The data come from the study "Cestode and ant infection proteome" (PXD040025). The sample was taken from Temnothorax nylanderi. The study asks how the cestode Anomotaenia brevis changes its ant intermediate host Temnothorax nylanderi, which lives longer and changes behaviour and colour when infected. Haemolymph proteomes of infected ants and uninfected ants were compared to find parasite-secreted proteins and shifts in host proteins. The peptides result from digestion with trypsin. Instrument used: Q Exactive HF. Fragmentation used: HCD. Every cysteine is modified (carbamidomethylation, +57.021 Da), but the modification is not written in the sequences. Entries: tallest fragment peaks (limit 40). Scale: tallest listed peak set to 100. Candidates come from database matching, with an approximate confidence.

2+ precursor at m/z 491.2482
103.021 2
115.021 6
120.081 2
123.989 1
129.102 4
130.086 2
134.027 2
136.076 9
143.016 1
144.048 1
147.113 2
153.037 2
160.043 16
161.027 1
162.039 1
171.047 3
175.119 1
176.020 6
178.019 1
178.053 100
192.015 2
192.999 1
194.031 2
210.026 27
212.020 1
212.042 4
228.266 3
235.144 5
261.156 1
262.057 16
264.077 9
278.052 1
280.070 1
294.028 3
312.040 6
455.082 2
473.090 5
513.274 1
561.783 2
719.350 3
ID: YVSLEENK [high]
Modifications: none
Calculated mass: 980.4815 Da
Precursor error: +0.4 ppm
Matched intensity: 10%
Neutral mass: 980.482 Da
Peaks accounted for:
147.113,y1 +K
261.156,y2 +N
719.350,y6
129.102,y1-18
130.086,y1-17
235.144,a2
136.076,Y immonium